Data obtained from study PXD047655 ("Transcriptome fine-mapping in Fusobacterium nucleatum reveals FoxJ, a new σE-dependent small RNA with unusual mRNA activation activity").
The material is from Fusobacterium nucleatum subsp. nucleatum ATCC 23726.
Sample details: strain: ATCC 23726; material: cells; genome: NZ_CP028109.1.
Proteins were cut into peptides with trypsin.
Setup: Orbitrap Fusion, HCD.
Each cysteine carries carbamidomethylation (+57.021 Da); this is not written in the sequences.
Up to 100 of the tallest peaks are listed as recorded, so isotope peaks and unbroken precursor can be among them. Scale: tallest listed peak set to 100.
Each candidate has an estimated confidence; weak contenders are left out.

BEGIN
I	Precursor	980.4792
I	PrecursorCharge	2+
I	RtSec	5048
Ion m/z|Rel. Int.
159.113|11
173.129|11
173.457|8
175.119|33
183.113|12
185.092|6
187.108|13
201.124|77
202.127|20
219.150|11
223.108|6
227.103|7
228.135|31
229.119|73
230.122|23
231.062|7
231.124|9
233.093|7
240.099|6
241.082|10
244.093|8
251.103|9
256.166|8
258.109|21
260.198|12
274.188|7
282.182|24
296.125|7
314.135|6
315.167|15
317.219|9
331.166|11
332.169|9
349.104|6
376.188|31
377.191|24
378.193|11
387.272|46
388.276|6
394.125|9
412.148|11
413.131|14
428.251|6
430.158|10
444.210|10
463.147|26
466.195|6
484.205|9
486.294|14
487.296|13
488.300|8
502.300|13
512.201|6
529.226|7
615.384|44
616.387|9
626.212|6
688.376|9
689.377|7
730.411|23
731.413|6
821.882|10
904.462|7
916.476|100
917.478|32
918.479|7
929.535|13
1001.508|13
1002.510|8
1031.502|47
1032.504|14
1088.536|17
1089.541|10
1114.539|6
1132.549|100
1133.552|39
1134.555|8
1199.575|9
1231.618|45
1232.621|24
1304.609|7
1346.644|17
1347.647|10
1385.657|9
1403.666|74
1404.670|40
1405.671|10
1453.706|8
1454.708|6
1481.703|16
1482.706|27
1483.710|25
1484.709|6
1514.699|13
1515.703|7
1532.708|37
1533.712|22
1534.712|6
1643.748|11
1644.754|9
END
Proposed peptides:
  ISVQEGDVTDGEDLDLVR: 99%
Formula: C81H134N22O34
Calculated mass: 1958.9433 Da
Precursor mass error: +0.3 ppm
Bonds covered: 14 of 17
From protein: Tetratricopeptide repeat protein (HMPREF0397_0107, D5RA72)
Residues: 281-298
Order not shown by the fragments: I1-S2, V3-Q4, G11-E12
Interpreted peaks: 916.476 = y8, 1132.549 = y10, 201.124 = b2, 1403.666 = y13, 229.119 = int DL, 1031.502 = y9, 387.272 = y3, 1231.618 = y11, 615.384 = y5, 1404.670 = y13 13C, 1133.552 = y10 13C, 1532.708 = y14, 175.119 = y1, 917.478 = y8 13C, 228.135 = int VQ, 1232.621 = y11 13C, 282.182 = b3-H2O, 730.411 = y6, 230.122 = int DL 13C, 1533.712 = y14 13C, 258.109 = int QE, 202.127 = b2 13C, 1346.644 = y12, 315.167 = int SVQ, 1032.504 = y9 13C, 1514.699 = y14-H2O, 502.300 = y4, 187.108 = int SV, 183.113 = b2-H2O, 1643.748 = y15-NH3, 173.129 = a2, 159.113 = int SV-CO, 430.158 = int QEGD, 444.210 = int SVQE, 821.882 = y15-H2O(2+), 1405.671 = y13 13C2, 1347.647 = y12 13C, 1644.754 = y15-NH3 13C, 231.124 = int DL 13C2, 616.387 = y5 13C, 1385.657 = y13-H2O, 1134.555 = y10 13C2, 274.188 = y2, 1515.703 = y14-H2O 13C, 918.479 = y8 13C2, 731.413 = y6 13C, 428.251 = b4, 388.276 = y3 13C, 1114.539 = y10-H2O, 240.099 = int QE-H2O, 1534.712 = y14 13C2
Likely interfering peptide: DDYSYVQSPTDNQWIK, charge 2, m/z 979.95; its peaks: 231.062 = b2, 260.198 = y2, 394.125 = b3, 688.376 = y5, 1001.508 = y8, 1088.536 = y9